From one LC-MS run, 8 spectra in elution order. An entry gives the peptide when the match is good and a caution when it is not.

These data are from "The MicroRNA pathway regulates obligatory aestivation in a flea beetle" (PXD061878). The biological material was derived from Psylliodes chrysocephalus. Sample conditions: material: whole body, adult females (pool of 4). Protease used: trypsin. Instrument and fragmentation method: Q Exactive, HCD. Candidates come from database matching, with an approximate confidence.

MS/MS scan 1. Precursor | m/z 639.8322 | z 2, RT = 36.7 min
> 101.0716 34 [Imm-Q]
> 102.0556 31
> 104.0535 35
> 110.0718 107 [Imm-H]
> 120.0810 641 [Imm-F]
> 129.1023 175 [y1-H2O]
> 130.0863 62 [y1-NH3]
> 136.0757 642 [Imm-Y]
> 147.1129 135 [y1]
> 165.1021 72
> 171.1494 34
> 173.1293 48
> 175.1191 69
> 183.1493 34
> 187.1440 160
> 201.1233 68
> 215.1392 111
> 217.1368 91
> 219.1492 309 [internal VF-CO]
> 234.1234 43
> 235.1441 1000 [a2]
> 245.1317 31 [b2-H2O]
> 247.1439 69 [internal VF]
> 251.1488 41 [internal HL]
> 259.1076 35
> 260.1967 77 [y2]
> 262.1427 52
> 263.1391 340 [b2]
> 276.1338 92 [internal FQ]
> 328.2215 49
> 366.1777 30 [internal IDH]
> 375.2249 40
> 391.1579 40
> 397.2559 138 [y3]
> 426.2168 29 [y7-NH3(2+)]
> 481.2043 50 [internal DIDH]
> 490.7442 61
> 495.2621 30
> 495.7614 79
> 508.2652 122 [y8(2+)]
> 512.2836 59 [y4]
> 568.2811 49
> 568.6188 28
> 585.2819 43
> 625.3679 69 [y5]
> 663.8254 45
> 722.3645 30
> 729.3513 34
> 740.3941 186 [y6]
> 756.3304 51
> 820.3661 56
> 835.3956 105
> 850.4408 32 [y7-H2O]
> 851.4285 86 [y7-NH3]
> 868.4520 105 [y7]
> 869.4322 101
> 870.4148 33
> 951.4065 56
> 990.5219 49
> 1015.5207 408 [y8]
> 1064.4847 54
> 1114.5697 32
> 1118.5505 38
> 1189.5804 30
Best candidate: YVFQDIDHLK isolated at M+1
Posterior probability: 99%
Modifications: none
Theoretical neutral mass: 1276.6452 Da
Cleavages seen: 8 of 9
From protein: Eukaryotic translation initiation factor 3 subunit M (PSYICH_LOCUS14216, A0A9P0DCH6)

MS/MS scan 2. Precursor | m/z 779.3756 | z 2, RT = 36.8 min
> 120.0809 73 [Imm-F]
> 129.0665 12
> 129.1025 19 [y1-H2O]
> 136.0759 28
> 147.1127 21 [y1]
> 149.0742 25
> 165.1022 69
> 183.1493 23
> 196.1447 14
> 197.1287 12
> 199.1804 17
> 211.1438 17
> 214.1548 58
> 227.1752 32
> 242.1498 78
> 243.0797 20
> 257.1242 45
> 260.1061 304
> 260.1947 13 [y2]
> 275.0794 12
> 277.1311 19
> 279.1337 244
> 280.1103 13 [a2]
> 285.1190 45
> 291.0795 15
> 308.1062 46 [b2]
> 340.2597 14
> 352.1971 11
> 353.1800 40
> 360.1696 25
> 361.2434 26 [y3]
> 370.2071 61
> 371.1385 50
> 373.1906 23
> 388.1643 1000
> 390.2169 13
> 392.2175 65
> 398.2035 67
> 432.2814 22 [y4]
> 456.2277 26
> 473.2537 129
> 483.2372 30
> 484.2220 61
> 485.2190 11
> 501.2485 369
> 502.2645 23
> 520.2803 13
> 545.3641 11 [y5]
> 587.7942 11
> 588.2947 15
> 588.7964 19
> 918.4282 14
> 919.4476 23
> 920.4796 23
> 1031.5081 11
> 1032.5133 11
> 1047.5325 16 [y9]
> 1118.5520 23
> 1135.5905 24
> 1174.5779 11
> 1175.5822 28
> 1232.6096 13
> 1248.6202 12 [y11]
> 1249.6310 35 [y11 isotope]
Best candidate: FC(cam)NSQDMQLATLK isolated at M+2
Posterior probability: 85%
Modifications: carbamidomethylation on C2
Theoretical neutral mass: 1554.7170 Da
Cleavages seen: 7 of 12
From protein: C-type lectin domain-containing protein (PSYICH_LOCUS6975, A0A9P0CPE6)

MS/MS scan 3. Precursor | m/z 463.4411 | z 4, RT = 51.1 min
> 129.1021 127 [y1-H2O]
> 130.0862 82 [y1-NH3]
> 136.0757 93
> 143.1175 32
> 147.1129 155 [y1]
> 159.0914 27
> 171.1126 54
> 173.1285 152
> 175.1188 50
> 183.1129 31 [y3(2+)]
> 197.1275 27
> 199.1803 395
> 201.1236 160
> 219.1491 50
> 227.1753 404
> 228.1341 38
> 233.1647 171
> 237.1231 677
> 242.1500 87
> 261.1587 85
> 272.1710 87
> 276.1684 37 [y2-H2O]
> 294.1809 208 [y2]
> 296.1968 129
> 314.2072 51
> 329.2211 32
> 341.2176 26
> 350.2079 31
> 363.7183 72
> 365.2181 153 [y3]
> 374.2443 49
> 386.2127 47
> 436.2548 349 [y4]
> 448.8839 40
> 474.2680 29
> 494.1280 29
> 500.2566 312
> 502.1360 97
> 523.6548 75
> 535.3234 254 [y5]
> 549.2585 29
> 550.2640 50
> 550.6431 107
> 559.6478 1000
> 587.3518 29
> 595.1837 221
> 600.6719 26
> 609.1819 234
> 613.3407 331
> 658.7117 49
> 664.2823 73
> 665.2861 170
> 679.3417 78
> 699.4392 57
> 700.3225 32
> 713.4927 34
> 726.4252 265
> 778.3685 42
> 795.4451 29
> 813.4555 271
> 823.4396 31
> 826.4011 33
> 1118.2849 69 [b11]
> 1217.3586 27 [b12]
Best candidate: MADSGGTDDDDVVVAAFK, carrying a calcium ion in place of two protons (+37.947 Da) at an undetermined site
Posterior probability: 40%

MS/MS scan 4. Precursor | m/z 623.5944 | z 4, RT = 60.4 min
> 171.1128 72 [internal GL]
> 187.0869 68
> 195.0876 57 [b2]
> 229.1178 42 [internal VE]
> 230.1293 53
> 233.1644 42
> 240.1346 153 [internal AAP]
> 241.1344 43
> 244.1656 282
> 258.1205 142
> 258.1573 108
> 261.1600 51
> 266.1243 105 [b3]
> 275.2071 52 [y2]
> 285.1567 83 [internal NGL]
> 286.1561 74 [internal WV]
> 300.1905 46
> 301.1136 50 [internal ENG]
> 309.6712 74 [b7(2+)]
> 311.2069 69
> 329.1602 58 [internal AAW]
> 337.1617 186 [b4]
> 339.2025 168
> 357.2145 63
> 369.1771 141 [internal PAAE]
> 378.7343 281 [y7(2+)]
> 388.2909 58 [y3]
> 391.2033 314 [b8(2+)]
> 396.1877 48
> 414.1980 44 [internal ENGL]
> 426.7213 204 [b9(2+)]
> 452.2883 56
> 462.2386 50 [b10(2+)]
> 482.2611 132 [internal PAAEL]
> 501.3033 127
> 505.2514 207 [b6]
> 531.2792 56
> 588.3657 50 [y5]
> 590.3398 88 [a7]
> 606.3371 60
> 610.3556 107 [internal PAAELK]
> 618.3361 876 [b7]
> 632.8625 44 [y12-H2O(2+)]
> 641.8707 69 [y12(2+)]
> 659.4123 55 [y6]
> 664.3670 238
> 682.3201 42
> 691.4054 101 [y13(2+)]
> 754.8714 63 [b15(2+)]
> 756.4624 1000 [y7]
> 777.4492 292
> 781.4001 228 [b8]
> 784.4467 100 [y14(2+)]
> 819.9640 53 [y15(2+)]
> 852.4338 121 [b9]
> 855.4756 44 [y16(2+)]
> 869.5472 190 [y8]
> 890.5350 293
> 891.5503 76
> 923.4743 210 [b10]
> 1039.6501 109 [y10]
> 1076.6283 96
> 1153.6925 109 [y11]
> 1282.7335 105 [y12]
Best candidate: GHAAPALYAAWVENGLIPAAELKK isolated at M+1
Posterior probability: 99%
Modifications: none
Theoretical neutral mass: 2489.3431 Da
Cleavages seen: 19 of 23
From protein: transketolase (PSYICH_LOCUS14143, A0A9P0DD90)

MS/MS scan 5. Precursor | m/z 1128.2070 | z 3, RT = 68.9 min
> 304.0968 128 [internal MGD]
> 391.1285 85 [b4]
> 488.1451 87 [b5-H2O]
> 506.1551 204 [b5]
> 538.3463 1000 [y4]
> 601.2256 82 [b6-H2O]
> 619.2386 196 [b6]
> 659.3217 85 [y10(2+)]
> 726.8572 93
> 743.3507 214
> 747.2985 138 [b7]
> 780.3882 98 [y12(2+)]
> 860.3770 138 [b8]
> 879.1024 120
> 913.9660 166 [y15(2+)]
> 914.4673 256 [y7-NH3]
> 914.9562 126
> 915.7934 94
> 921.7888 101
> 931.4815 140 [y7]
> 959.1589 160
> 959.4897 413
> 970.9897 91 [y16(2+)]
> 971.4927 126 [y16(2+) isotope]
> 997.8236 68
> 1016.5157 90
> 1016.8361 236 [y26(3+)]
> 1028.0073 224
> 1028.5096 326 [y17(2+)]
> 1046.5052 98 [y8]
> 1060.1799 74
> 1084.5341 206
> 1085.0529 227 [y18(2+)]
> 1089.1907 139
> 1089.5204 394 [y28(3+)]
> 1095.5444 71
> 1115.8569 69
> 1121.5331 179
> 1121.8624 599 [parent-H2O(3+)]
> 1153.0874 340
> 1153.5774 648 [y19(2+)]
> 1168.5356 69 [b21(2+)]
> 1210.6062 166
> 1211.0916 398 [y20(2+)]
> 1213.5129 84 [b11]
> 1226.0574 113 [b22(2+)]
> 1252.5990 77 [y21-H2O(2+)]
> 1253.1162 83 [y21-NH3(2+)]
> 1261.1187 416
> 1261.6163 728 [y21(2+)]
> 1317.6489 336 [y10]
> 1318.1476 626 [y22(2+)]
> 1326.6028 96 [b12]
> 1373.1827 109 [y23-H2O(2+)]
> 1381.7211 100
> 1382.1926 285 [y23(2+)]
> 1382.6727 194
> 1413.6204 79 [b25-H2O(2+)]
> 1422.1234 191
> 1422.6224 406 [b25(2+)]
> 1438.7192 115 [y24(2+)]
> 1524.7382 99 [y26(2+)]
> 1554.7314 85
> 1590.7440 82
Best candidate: DSMGDLQLTDHLN(deam)NPAVLERDDMFDHLIR isolated at M+1
Posterior probability: 65%
Could also be: DSMGDLQLTDHLNN(deam)PAVLERDDMFDHLIR isolated at M+1 (confidence 20%)
From protein: Peroxidase (PSYICH_LOCUS11006, A0A9P0GCZ4)

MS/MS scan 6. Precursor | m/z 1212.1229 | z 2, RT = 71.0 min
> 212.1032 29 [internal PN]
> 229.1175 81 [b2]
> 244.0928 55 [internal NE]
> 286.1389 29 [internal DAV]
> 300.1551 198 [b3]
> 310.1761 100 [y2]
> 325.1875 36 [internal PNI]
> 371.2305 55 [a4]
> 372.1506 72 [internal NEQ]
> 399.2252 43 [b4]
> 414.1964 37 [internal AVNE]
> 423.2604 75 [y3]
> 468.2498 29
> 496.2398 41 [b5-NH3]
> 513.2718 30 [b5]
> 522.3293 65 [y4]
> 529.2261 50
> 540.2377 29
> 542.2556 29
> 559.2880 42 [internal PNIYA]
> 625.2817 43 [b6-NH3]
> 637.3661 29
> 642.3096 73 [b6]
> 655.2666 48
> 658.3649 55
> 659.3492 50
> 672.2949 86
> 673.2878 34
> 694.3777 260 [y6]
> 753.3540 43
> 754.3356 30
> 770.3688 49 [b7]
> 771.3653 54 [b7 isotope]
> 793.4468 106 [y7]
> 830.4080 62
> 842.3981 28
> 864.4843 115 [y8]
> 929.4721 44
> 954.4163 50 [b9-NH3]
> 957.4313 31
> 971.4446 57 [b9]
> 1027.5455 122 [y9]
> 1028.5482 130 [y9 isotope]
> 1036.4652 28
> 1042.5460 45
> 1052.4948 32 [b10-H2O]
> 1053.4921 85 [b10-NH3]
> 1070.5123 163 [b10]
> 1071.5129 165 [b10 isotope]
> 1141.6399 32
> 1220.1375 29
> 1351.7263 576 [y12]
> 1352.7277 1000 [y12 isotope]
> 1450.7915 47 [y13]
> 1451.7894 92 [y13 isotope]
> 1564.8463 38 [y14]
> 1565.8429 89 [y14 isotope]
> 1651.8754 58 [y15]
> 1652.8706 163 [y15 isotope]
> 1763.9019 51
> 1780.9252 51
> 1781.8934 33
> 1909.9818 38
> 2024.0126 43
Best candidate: IDAVNEQSNVPNIYAVGDVLYK isolated at M+2
Posterior probability: 85%
Could also be: IDAVNEQSNVPN(deam)IYAVGDVLYK isolated at M+1 (confidence 10%)
Modifications: none
Theoretical neutral mass: 2420.2224 Da
Cleavages seen: 16 of 21
From protein: thioredoxin-disulfide reductase (NADPH) (PSYICH_LOCUS8574, A0A9P0GGZ1)

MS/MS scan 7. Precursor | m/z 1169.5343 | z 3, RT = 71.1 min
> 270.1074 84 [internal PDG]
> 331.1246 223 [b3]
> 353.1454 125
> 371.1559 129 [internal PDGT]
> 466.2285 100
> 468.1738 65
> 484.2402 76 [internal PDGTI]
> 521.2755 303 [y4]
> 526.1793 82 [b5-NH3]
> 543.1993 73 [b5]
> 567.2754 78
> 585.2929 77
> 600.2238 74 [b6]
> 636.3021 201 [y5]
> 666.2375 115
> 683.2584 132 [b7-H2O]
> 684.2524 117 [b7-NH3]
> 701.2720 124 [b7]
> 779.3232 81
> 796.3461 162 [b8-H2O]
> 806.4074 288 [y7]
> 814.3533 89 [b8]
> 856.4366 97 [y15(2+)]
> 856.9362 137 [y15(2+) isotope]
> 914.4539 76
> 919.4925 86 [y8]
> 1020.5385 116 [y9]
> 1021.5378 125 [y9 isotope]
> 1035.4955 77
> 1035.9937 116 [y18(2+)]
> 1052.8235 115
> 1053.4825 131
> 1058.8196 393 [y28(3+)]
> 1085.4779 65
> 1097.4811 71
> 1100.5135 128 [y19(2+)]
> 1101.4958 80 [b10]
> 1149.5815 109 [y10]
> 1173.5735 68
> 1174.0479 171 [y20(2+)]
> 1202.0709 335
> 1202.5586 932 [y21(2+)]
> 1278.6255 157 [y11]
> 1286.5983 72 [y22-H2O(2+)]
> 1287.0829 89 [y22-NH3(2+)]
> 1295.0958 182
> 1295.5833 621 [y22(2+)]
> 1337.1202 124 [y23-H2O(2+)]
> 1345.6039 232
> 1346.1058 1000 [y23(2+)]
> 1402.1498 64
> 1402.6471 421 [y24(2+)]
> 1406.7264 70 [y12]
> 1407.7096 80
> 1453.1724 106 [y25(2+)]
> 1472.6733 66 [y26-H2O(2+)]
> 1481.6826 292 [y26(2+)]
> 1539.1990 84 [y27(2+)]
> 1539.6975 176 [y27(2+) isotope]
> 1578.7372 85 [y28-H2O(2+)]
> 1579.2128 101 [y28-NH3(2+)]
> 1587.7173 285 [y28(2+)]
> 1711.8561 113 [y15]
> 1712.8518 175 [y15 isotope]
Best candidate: TDNPDGTITWGFEN(deam)EDGTFKEETLGIDC(cam)TIK isolated at M+2
Posterior probability: 90%
Modifications: deamidation on N14 and carbamidomethylation on C28
Theoretical neutral mass: 3503.5562 Da
Cleavages seen: 20 of 30
From protein: Uncharacterized protein (PSYICH_LOCUS6839, A0A9P0CX45)

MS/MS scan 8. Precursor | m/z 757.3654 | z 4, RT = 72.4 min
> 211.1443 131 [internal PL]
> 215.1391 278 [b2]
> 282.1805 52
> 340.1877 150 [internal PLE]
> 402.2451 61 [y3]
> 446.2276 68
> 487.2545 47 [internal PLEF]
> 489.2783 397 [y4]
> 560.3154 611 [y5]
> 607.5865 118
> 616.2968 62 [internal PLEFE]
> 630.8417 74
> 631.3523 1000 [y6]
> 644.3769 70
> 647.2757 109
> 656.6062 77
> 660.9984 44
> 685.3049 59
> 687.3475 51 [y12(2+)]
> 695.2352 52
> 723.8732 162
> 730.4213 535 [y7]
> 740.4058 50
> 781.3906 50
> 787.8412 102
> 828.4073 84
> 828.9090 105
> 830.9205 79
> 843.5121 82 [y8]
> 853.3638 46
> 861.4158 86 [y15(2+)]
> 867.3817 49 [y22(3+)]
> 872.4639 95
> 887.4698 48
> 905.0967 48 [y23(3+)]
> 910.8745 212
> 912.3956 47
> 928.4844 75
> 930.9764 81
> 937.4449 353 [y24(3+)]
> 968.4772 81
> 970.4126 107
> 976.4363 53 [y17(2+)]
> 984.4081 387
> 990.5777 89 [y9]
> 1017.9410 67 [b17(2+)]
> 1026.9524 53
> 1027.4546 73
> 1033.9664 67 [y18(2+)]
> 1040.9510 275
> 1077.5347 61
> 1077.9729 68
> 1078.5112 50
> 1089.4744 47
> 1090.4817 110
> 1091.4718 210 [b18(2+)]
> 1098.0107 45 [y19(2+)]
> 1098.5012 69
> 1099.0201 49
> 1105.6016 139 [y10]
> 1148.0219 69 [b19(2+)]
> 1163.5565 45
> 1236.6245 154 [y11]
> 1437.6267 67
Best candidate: LTPLEFEKDDDSNFHMDFIVAASNLR isolated at M+2
Posterior probability: 99%
Modifications: none
Theoretical neutral mass: 3023.4335 Da
Cleavages seen: 17 of 25
From protein: E1 ubiquitin-activating enzyme (PSYICH_LOCUS677, A0A9P0CED6)